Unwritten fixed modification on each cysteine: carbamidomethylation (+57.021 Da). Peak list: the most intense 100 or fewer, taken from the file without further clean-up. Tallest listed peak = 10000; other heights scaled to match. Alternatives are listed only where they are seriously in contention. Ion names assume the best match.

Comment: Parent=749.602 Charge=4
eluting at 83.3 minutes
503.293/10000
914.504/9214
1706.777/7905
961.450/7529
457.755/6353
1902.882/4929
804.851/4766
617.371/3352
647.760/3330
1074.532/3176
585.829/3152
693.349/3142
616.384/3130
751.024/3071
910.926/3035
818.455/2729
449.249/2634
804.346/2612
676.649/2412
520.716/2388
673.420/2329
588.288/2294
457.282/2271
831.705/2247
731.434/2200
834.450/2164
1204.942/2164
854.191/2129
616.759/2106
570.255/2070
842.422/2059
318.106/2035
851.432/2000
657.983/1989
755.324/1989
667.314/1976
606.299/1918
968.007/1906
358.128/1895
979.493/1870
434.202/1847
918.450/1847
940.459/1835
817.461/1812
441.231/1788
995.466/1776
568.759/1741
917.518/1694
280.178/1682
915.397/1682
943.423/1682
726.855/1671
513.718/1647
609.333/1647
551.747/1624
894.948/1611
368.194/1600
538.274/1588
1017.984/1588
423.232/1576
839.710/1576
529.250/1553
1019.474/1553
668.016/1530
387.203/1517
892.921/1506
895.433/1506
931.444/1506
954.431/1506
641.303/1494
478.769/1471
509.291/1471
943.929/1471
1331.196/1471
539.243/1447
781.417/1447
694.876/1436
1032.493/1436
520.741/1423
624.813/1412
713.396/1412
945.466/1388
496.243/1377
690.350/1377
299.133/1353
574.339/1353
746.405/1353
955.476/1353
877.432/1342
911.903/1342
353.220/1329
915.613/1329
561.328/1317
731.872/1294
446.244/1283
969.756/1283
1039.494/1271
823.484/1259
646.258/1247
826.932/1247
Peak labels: 299.133 (internal PSN), 449.249 (y9-NH3 2+), 457.755 (y9 2+), 503.293 (y5), 529.250 (y10-NH3 2+), 588.288 (y11 2+), 616.384 (y6), 641.303 (b16 3+), 646.258 (b10 2+), 713.396 (y7-NH3), 804.851 (b13 2+), 817.461 (y8), 831.705 (b21 3+), 910.926 (b15 2+), 914.504 (y9), 961.450 (b16 2+), 1074.532 (y10)
Match: HNHGFMWN[Deamidated]EHLGFVLTCPSNLGTGLR (possible); else HN[Deamidated]HGFMWNEHLGFVLTCPSNLGTGLR (possible)
The peaks do not settle the modification site.
Neutral mass: 2994.379 Da

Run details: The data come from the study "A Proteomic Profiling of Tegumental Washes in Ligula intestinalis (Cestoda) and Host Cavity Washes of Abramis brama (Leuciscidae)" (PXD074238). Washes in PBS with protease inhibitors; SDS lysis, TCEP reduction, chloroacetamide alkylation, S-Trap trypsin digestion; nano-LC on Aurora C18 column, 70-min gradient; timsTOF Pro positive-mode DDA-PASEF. Recorded for this sample: extract: PBS wash with protease inhibitors. Digested with trypsin. The spectra were recorded on timsTOF Pro.